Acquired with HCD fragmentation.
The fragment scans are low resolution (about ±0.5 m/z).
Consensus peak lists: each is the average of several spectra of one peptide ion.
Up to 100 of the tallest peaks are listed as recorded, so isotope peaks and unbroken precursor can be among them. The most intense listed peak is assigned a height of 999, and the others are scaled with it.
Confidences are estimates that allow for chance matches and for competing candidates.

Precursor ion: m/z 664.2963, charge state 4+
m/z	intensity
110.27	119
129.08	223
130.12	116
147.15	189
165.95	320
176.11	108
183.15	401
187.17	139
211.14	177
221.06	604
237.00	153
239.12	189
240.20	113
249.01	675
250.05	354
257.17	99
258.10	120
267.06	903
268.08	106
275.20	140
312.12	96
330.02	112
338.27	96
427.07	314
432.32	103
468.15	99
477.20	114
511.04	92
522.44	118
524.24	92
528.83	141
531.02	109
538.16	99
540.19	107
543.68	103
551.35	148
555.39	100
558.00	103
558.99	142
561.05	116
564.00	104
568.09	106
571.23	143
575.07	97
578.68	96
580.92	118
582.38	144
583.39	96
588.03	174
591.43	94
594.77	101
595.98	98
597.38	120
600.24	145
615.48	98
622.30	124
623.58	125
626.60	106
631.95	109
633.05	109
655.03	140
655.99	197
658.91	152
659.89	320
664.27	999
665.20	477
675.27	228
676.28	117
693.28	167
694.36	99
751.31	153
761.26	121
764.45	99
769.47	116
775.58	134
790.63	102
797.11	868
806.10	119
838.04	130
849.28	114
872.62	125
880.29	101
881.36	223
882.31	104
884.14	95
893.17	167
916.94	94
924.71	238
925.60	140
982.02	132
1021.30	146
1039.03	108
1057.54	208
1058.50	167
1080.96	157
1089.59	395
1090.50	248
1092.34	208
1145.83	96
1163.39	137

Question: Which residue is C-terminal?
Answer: K, lysine.

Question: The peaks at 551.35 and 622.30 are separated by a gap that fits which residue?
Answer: Between the peaks lies a gap of 70.95, matching alanine (A), for which the residue mass is 71.04.

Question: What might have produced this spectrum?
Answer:
1) EHPLTDLSSNEDKGNHEEAM(ox)EQK - confident

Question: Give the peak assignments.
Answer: b2 (267.06); y21^3 (797.11); b2-18 (249.01); y19^2 (1089.59); precursor-18^4 (659.89); b6-18 (675.27); y15^2 (881.36); y1 (147.15); a2 or b4^2 (239.12); b6 (693.28); y6 (751.31); y11^2 (658.91); y4 (551.35); y2 (275.20); y14^2 (838.04); y5 (622.30); b6-18 13C (676.28); b4 (477.20); y18^2 (1039.03); y7 (880.29); y2-18 (257.17); b6 13C (694.36)

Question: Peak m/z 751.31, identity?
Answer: m/z 751.31 represents y6, namely the last 6 residues (EAMEQK), charge 1+.